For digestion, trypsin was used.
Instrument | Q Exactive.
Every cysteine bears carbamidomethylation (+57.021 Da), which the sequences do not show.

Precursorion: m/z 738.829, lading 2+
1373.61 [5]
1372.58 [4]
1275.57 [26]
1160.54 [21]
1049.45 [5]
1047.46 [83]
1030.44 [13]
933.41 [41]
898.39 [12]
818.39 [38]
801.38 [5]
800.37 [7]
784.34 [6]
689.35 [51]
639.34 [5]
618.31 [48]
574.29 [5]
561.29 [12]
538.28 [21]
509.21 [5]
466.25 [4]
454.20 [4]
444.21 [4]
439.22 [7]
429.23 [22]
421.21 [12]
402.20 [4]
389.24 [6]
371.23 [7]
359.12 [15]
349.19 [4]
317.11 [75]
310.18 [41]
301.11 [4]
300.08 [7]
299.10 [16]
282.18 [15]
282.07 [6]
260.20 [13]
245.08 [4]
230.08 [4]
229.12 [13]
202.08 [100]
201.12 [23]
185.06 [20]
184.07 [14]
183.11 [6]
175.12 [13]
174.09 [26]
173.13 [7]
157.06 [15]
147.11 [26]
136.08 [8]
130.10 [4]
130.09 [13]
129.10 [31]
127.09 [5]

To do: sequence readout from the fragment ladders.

In neutral form, the 2+ precursor at m/z 738.829 has a mass of 1475.643 Da.

y series | from C-terminus | start H2O + H+ (19.018):
y1 147.11: +128.09 = K
y2 260.20: +113.09 = L/I
y3 389.24: +129.04 = E
y5 561.29: +172.05 = maybe D + G; order not shown
y6 618.31: +57.02 = G
y7 689.35: +71.04 = A
y8 818.39: +129.04 = E
y9 933.41: +115.02 = D
y10 1047.46: +114.05 = N
y11 1160.54: +113.08 = L/I
y12 1275.57: +115.03 = D
From the last y ion to the whole peptide (MH+): 201.08 = maybe N + S; order not shown

b ladder from the N-terminus, baseline proton = 1.007:
b2 202.08: +201.07 = maybe N + S; order not shown
b3 317.11: +115.03 = D

The steps fix <201.07>DLNDEAG<172.05>ELK, where a mass stands for residues that they leave open. Leu and Ile weigh the same, so both are written L.

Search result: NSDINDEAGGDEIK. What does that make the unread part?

The gap of 201.07 is NS, calculated 201.075.
The gap of 172.05 is GD, calculated 172.048.
Calculated mass 1475.638 Da; observed 1475.643 Da.

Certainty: high, 99%
Peak annotations: b2 (202.08); y10 (1047.46); b3 (317.11); y7 (689.35); y6 (618.31); y9 (933.41); y8 (818.39); y1-H2O (129.10); y1 (147.11); y12 (1275.57); a2 (174.09); int. DI-CO (201.12); y11 (1160.54); b2-NH3 (185.06); b3-H2O (299.10); int. NDE (359.12); b2-H2O (184.07); y1-NH3 (130.09); int. DI (229.12); y2 (260.20); y10-NH3 (1030.44); y5 (561.29); b3-NH3 (300.08); y8-H2O (800.37); y3-H2O (371.23); y3 (389.24); int. DE (245.08); int. AGGD (301.11); int. ND (230.08)